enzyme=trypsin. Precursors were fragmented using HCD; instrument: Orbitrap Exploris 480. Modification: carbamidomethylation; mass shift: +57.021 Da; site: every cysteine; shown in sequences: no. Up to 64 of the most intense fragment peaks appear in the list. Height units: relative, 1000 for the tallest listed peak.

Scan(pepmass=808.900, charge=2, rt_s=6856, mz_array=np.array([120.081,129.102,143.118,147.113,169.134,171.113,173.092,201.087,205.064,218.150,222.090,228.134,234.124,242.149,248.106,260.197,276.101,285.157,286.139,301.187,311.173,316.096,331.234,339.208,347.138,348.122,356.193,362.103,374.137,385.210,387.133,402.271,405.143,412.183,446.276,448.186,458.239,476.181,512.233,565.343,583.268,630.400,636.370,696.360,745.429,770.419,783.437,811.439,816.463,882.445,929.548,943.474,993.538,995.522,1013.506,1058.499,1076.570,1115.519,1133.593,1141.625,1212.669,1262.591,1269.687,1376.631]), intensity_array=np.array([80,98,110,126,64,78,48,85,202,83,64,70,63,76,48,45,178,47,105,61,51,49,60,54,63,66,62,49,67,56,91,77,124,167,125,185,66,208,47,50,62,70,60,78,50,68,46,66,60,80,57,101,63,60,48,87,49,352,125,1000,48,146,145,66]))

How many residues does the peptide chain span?
Its length is 15 residues.

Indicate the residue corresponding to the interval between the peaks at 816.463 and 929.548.
The residue matching the gap of 113.085 is leucine or isoleucine (L/I), residue mass 113.084.

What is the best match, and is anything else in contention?
AEM[Oxidation]GAPDLADAIWLK (0.99)

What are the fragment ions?
y1-H2O (129.10), y1 (147.11), a2 (173.09), b2 (201.09), y2 (260.20), internal M[Oxidation]GA (276.10), b3 (348.12), b4-H2O (387.13), b4 (405.14), b5-CH4SO (412.18), y3 (446.28), a5 (448.19), b5 (476.18), internal PDLAD (512.23), internal PDLADA (583.27), y5 (630.40), y6 (745.43), y7 (816.46), y8 (929.55), y10 (1141.63), y11 (1212.67), y12 (1269.69)

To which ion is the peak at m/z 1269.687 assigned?
The peak at m/z 1269.687 belongs to y12, i.e. the last 12 residues (GAPDLADAIWLK), charge 1+.

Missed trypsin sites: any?
Count: 0.

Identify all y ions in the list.
y1, y2, y3, y5, y6, y7, y8, y10, y11 and y12.